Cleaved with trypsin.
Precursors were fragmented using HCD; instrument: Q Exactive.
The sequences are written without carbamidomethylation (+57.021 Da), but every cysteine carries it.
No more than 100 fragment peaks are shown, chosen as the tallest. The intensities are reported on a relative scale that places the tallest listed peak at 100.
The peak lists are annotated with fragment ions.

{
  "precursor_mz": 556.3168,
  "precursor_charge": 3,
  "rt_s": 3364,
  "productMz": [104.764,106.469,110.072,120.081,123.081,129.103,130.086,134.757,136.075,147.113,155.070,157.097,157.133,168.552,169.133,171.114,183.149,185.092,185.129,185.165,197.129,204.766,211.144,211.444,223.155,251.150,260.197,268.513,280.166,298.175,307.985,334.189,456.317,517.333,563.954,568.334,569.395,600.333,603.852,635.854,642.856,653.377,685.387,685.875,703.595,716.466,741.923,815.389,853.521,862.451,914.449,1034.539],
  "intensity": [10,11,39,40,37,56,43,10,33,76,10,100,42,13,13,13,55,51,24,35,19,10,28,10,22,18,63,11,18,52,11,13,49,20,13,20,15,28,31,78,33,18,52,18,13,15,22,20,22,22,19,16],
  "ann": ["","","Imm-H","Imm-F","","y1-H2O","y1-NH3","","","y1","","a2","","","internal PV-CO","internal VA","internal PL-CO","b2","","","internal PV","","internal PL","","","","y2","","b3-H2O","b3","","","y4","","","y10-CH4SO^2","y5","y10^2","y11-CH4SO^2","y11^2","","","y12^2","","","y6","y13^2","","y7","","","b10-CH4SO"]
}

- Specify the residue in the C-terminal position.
  Lysine, K.

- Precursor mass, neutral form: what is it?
  Applying (m/z − 1.00728) × 3 yields 1665.929 Da.

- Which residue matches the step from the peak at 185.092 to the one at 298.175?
  The residue matching the gap of 113.083 is leucine or isoleucine (L/I), residue mass 113.084.

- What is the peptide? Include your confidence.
  SPLVAAM[Oxidation]QHFLPVLK (very strong)